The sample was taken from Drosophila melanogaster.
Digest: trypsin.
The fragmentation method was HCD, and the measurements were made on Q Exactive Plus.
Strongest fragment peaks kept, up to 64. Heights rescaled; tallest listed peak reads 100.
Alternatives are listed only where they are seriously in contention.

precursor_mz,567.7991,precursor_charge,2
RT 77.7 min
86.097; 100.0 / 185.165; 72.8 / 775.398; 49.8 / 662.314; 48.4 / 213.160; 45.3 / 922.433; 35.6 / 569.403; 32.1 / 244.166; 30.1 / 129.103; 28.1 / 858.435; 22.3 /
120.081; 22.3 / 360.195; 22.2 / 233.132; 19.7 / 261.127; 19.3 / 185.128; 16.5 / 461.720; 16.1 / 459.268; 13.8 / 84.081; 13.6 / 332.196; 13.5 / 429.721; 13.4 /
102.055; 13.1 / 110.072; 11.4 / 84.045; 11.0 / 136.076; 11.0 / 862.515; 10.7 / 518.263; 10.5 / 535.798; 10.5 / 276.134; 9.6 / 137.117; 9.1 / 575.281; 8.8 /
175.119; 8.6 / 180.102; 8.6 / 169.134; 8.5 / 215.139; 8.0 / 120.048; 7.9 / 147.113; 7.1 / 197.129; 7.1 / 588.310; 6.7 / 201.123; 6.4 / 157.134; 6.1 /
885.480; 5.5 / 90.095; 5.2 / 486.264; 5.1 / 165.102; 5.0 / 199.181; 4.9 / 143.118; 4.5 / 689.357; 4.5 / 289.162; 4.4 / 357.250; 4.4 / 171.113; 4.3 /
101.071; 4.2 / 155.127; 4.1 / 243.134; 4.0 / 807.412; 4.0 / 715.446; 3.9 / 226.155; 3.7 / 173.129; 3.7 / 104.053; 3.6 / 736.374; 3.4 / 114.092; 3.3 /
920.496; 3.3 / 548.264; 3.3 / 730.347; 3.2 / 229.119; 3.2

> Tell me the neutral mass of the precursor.
1133.584 Da, the result of (m/z minus 1.00728) times 2.

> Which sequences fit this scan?
VLM(+15.99)ISNEFR(+10.01)
How sure: 0.99
Alternative assignments: -

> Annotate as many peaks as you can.
84.045 is Imm-E-H2O | 86.097 is Imm-L/I | 102.055 is Imm-E | 104.053 is Imm-M | 120.081 is Imm-F | 173.129 is internal-IS-CO | 185.128 is y1 | 185.165 is a2 | 201.123 is internal-IS | 213.160 is b2 | 233.132 is internal-LM(+15.99)-CO | 261.127 is internal-LM(+15.99) | 332.196 is y2 | 360.195 is b3 | 429.721 is y7-CH4SO++ | 461.720 is y7++ | 486.264 is y8-CH4SO++ | 518.263 is y8++ | 535.798 is precursor-CH4SO++ | 575.281 is y4 | 662.314 is y5 | 775.398 is y6 | 858.435 is y7-CH4SO | 922.433 is y7

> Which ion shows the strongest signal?
You are looking at Imm-L/I at m/z 86.097, which corresponds to the immonium ion of leucine or isoleucine.

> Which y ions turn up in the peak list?
y1, y2, y4, y5, y6, y7 and y8.

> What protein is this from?
Putative apoptosis-inducing factor 1, mitochondrial (AIF, Q9VQ79), residues 282 to 290; the same sequence is also encoded elsewhere (other genes: 1).